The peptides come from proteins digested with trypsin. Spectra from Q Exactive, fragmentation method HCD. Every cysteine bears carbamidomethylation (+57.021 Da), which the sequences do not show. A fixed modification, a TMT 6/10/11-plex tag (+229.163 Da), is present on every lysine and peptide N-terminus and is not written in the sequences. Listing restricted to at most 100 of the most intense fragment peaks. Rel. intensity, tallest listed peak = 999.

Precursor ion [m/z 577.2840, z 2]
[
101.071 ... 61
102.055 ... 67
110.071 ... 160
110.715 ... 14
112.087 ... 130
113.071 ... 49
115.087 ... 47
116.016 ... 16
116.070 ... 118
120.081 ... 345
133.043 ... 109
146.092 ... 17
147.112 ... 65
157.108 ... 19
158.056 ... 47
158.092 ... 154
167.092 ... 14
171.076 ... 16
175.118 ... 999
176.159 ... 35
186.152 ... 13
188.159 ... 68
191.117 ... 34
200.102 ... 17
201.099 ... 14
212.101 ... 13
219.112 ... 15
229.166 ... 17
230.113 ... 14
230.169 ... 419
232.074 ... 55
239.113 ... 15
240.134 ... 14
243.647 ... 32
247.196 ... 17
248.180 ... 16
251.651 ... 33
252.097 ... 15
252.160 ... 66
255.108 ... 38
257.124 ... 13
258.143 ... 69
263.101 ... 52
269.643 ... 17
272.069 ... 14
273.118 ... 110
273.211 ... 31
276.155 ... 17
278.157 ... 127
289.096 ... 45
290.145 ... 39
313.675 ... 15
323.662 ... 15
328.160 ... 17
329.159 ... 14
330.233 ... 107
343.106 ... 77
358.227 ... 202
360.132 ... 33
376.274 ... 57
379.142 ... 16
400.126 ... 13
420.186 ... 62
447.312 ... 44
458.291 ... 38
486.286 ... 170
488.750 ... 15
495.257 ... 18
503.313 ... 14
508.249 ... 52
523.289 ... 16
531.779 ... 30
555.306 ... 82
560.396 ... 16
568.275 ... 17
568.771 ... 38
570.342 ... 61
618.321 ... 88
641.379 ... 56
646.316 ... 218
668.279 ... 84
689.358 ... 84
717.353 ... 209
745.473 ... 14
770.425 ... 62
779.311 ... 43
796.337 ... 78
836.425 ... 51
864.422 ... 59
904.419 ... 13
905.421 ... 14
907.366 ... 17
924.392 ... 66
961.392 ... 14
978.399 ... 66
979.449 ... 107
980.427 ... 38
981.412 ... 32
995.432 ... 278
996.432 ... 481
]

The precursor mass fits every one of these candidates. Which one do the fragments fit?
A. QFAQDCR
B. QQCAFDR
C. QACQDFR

It's B: QQCAFDR. b and y ions matched in the spectrum: 4 for A, 11 for B and 5 for C.

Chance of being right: 0.99
Labelled peaks: 101.071 Imm-Q | 112.087 Imm-R-NH3 | 120.081 Imm-F | 133.043 Imm-C(cam) | 157.108 y1-H2O | 158.092 y1-NH3 | 175.118 y1 | 191.117 internal AF-CO | 219.112 internal AF | 230.169 cleaved tag | 232.074 internal CA | 263.101 internal FD | 273.118 y2-NH3 | 289.096 internal QC | 290.145 y2 | 330.233 a1 | 358.227 b1 | 360.132 internal QCA | 379.142 internal CAF | 420.186 y3-NH3 | 458.291 a2 | 486.286 b2 | 508.249 y4 | 568.275 precursor-H2O(2+) | 568.771 precursor-NH3(2+) | 618.321 a3 | 646.316 b3 | 668.279 y5 | 689.358 a4 | 717.353 b4 | 779.311 y6-NH3 | 796.337 y6 | 836.425 a5 | 864.422 b5 | 979.449 b6